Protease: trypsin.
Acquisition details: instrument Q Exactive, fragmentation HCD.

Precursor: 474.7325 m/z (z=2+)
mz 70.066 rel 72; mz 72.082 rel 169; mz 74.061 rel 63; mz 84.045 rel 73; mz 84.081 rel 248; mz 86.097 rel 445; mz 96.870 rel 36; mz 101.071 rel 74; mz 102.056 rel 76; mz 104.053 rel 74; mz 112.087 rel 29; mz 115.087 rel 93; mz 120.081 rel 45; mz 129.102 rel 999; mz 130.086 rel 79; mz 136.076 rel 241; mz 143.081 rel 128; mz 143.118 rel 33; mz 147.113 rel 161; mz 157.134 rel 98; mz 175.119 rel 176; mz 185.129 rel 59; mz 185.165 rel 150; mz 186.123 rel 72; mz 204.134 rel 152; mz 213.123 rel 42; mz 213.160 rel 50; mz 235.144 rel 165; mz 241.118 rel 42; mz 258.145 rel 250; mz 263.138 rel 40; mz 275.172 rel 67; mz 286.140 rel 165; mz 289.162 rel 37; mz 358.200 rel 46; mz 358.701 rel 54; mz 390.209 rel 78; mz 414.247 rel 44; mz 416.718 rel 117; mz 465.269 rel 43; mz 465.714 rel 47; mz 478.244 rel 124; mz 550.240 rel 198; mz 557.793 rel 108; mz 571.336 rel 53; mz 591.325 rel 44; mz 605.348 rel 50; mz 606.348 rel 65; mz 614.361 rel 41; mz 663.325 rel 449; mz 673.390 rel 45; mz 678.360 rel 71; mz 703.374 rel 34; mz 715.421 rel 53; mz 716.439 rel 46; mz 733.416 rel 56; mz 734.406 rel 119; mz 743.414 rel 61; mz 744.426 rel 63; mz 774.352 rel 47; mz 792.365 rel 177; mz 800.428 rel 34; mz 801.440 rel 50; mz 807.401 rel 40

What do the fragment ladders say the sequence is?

With m/z 474.7325 and charge 2+, the precursor has a neutral mass of 947.450 Da.

Beginning at water plus a proton (19.018), read the y ions from the C-terminus:
y1 175.119: +156.101 = R
y? 289.162: +114.043 = maybe N, or G + G
y? 390.209: +101.047 = T
y? 550.240: +160.031 = C(+57.02)
y? 663.325: +113.085 = L/I
y? 792.365: +129.040 = E
The gap from the last y ion to the whole peptide (MH+) is 156.09, which corresponds to V with the terminal +57.02

In the b series, reading runs from the N-terminus and begins at a proton (1.007):
b2 286.140: +285.133 = a gap (could be E + R, or V + W, in either order)
b? 774.352: +488.212 = residues left unassigned
Whole peptide (MH+, less water) minus the last b ion: 156.10 = R

These singly charged ions give only part of the sequence: (+57.02)-VELC(+57.02)T{114.043}R. L stands for leucine or isoleucine, which have the same mass.

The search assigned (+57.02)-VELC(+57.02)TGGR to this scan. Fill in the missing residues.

114.043: GG, 114.043 by calculation
Peptide mass: 947.449 Da (calculated).

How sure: 85%
Fragment annotation: 72.082 imm. V | 74.061 imm. T | 84.045 imm. E-H2O | 86.097 imm. L/I | 102.056 imm. E | 112.087 imm. R-NH3 | 129.102 a1 | 175.119 y1 | 258.145 a2 | 286.140 b2 | 289.162 y3 | 390.209 y4 | 550.240 y5 | 663.325 y6 | 774.352 b7 | 792.365 y7